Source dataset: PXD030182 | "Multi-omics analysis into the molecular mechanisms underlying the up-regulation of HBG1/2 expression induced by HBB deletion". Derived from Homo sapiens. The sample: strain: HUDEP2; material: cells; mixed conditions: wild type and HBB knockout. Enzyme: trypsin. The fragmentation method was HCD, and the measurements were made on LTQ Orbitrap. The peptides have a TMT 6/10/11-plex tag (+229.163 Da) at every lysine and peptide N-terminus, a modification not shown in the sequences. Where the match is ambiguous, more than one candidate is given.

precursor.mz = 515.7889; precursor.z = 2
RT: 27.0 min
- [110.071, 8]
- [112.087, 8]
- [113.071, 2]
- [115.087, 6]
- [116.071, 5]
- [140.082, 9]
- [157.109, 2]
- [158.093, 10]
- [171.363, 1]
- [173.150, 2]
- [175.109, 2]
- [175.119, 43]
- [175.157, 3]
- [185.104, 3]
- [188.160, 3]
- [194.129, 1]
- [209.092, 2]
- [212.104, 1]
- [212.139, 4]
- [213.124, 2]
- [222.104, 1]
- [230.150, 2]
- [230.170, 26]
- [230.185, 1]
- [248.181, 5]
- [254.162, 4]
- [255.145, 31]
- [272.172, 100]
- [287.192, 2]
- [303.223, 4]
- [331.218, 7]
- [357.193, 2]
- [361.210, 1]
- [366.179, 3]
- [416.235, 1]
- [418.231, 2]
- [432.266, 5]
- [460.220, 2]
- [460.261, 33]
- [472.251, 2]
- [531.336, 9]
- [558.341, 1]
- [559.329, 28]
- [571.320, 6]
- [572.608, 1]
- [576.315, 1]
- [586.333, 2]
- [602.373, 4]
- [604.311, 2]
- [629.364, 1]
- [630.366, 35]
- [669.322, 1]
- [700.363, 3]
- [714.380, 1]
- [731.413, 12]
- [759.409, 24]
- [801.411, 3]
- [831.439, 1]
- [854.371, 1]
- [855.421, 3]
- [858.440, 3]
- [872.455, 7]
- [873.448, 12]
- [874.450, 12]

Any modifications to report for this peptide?
Negative.

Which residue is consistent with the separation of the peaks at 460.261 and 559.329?
gap=99.068; residue=valine (V); residue mass=99.068

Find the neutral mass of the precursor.
Taking the proton mass 1.00728 off the m/z and then multiplying by 2 gives 1029.563 Da.

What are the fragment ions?
y1 (175.119), y2 (272.172), y4 (472.251), y5 (571.320), y6 (700.363), b1 (331.218), b2 (460.261), b3 (559.329), b4 (630.366), b5 (759.409), y1-H2O (157.109), y1-NH3 (158.093), y2-H2O (254.162), y2-NH3 (255.145), a1 (303.223), a2 (432.266), a3 (531.336), a4 (602.373), a5 (731.413), immonium R-NH3 (112.087), cleaved tag (230.170)

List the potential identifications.
TEVAEPR (confidence 0.98)

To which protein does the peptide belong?
Decapping and exoribonuclease protein (DXO, O77932), residues 13 to 19.